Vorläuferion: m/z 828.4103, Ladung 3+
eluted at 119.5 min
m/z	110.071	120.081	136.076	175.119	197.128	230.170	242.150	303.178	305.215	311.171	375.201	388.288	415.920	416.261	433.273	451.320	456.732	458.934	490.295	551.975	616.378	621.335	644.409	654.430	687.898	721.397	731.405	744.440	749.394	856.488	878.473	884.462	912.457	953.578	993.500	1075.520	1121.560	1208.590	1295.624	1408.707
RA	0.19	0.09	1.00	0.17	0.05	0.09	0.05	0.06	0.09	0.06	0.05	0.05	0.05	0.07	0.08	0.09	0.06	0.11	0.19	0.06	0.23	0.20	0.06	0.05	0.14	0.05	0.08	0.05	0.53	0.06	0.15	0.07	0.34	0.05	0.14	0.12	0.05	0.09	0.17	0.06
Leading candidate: [+304.2071]-QGMQYYLSSQDFDSLLQR
Assignment confidence: high, 99%
Alternative assignments: nothing close
Mods: a TMTpro tag on the N-terminus
Calculated monoisotopic mass: 2482.2123 Da
Error: -1.3 ppm
Cleavages seen: 16 of 17
Taxon: Homo sapiens
Order not shown by the fragments: S14-L15
Ions assigned:
* 120.08 = immonium F
* 136.08 = immonium Y
* 175.12 = y1
* 242.15 = internal LQ
* 303.18 = y2
* 305.22 = intact tag
* 416.26 = y3
* 433.27 = b1
* 490.30 = b2
* 616.38 = y5
* 621.34 = b3
* 721.40 = a4
* 731.41 = y6
* 749.39 = b4
* 878.47 = y7
* 884.46 = a5
* 912.46 = b5
* 993.50 = y8
* 1075.52 = b6
* 1121.56 = y9
* 1208.59 = y10
* 1295.62 = y11
* 1408.71 = y12

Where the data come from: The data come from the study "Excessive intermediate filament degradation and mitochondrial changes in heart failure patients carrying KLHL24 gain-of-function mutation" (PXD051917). The sample originates from Homo sapiens. Cardiomyocytes were lysed in SDS, reduced, alkylated, digested with trypsin, labelled with TMTpro, pooled and split into 20 high-pH fractions. FFPE heart tissue was digested label-free. Both were run on nanoLC C18 with Orbitrap Exploris 480 DDA. Digestion: trypsin. Spectra were recorded on Orbitrap Exploris 480 using HCD fragmentation.